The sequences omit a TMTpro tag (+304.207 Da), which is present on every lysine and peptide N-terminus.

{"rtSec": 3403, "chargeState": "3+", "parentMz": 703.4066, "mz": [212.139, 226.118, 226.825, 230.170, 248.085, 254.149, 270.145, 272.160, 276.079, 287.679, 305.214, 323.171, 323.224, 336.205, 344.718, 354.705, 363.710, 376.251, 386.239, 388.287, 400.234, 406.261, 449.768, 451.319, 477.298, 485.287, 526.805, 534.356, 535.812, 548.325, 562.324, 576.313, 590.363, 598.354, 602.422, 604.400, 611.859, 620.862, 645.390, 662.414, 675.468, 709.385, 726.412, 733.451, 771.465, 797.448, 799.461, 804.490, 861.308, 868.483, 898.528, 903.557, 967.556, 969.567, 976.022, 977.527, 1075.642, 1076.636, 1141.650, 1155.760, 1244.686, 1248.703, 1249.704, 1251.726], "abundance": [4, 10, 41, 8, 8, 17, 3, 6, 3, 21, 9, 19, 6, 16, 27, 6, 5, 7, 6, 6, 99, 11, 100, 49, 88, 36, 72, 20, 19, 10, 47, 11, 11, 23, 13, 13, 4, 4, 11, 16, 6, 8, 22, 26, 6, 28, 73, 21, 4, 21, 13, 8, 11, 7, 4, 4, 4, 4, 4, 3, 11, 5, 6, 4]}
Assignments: 477.298 (b2), 799.461 (b5), 451.319 (y1), 797.448 (y4), 733.451 (y4-64), 598.354 (y2), 726.412 (y3), 868.483 (y5), 804.490 (y5-64), 534.356 (y2-64), 323.171 (internal PPQ), 254.149 (internal VAT-18), 662.414 (y3-64), 898.528 (b6), 406.261 (b1), 967.556 (y6), 305.214 (tag ion), 903.557 (y6-64), 709.385 (y3-17), 969.567 (b7), 272.160 (internal VAT), 771.465 (a5), 363.710 (y3^2+), 1141.650 (b9), 1075.642 (y8-64)
Sequences that fit:
1) TAPPQVATAVAAQM[+15.9949]K, probability 99%
Elemental formula: C80[13C]14H160N20[15N]4O27S | Precursor error: +1.1 ppm | Cleavages seen: 11 of 14 | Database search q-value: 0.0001 | Organism: Bdellovibrio bacteriovorus | Observed mass: 2107.198 Da

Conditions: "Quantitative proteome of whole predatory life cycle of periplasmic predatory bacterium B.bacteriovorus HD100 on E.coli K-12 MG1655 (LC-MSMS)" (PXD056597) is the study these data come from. Sampled organism(s): Bdellovibrio bacteriovorus HD100. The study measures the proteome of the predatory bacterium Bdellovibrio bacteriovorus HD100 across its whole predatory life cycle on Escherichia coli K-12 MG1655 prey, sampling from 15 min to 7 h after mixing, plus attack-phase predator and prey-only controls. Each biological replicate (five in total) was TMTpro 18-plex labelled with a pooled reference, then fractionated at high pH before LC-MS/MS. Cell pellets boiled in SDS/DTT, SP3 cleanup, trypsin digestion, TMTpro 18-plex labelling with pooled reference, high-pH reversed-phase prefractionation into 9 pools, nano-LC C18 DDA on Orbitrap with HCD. Sample conditions: strain: HD100 and K-12 MG1655; material: cell pellet; genotype: wild type; medium: Ca/HEPES buffer. Digestion: trypsin. Analysis was carried out on Orbitrap Fusion Lumos.